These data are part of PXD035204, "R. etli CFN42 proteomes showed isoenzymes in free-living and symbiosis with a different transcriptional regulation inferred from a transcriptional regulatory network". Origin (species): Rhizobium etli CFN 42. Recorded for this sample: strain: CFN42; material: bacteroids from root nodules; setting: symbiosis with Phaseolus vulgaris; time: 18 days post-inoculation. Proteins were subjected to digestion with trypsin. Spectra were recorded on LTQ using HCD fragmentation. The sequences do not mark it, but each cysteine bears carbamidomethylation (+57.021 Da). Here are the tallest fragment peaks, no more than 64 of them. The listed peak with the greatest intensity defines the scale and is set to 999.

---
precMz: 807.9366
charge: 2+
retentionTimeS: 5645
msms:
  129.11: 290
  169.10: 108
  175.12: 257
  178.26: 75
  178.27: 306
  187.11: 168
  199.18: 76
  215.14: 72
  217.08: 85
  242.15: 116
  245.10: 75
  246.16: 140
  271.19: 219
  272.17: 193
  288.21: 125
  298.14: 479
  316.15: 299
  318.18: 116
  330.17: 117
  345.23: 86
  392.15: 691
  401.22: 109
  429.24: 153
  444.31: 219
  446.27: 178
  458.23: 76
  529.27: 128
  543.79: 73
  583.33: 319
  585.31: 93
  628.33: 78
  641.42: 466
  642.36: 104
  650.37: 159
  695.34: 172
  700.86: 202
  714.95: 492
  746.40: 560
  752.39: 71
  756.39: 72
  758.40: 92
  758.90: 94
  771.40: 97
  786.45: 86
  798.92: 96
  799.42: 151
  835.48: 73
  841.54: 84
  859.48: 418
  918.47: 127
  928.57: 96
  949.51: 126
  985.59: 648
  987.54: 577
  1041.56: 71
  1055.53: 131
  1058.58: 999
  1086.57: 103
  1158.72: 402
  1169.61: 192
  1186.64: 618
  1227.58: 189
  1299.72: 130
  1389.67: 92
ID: VSELQAQIYHTVAR
Conf.: 99%
Modifications: none
Precursor mass error: +3.8 ppm
Bond coverage: 13 of 13
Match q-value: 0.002
Measured neutral mass: 1613.859 Da
Order not fixed by the main ion series: none
Fragment annotation:
| m/z | ion |
|---|---|
| 175.12 | y1 |
| 246.16 | y2 |
| 345.23 | y3 |
| 446.27 | y4 |
| 583.33 | y5 |
| 746.40 | y6 |
| 859.48 | y7 |
| 987.54 | y8 |
| 1058.58 | y9 |
| 1186.64 | y10 |
| 1299.72 | y11 |
| 650.37 | y11²⁺ |
| 758.40 | y13²⁺ |
| 187.11 | b2 |
| 316.15 | b3 |
| 429.24 | b4 |
| 628.33 | b6 |
| 756.39 | b7 |
| 1169.61 | b10 |
| 1041.56 | y9-NH3 |
| 169.10 | b2-H2O |
| 298.14 | b3-H2O |
| 799.42 | precursor-NH3²⁺ |
| 217.08 | internal SE |
| 242.15 | internal LQ |
| 330.17 | internal SEL |
| 458.23 | internal SELQ |
| 758.90 | y13²⁺ 13C |